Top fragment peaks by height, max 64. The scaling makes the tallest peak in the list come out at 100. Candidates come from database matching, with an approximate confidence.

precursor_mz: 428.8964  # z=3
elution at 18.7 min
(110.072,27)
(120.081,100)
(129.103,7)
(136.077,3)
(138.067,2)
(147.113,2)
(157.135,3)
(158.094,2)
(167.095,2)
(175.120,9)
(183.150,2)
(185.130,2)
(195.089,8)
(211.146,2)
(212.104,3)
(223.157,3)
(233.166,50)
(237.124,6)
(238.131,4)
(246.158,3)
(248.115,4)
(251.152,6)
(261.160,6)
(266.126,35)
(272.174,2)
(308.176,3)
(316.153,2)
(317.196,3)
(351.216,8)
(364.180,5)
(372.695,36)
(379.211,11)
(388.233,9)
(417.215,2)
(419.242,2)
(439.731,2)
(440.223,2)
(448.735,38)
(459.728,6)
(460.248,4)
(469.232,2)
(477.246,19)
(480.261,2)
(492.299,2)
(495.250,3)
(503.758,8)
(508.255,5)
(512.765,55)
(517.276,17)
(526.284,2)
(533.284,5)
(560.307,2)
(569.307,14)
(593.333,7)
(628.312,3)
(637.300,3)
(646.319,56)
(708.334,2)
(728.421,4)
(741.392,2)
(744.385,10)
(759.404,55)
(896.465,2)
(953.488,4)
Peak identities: immonium H = 110.072 | immonium F = 120.081 | internal IA-CO = 157.135 | y1-NH3 = 158.094 | internal GH-CO = 167.095 | y1 = 175.120 | internal IA = 185.130 | internal GH = 195.089 | internal HL-CO = 223.157 | a2 = 233.166 | y2 = 246.158 | internal HL = 251.152 | b2 = 261.160 | internal AGH = 266.126 | internal GHL = 308.176 | y3 = 317.196 | internal IAGH = 379.211 | y4 = 388.233 | y8-H2O++ = 439.731 | b8-H2O++ = 440.223 | y8++ = 448.735 | y9++ = 477.246 | y10-H2O++ = 503.758 | y10++ = 512.765 | y5 = 517.276 | b5 = 526.284 | y11-H2O++ = 560.307 | y11++ = 569.307 | y6-H2O = 628.312 | y6 = 646.319 | y7-H2O = 741.392 | y7 = 759.404 | y8 = 896.465 | y9 = 953.488
Suggested sequence: FIAGHLEEAAAR 99%
Error: +4.0 ppm; Intensity explained: 80%; Precursor neutral mass: 1283.667 Da

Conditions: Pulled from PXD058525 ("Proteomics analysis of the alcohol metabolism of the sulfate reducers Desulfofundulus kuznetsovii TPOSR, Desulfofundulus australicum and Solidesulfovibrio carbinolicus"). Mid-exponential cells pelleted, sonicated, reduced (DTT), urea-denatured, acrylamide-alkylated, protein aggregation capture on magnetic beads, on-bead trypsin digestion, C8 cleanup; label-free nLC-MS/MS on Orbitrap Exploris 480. Experimental condition: material: cells; genotype: wild type; treatment: electron donor: methanol; dose: 20 mM; medium: sulfate basal medium with cobalt and vitamin B12; time: mid-exponential phase. Proteins were proteolysed with trypsin. MS instrument: Orbitrap Exploris 480 | fragmentation: HCD.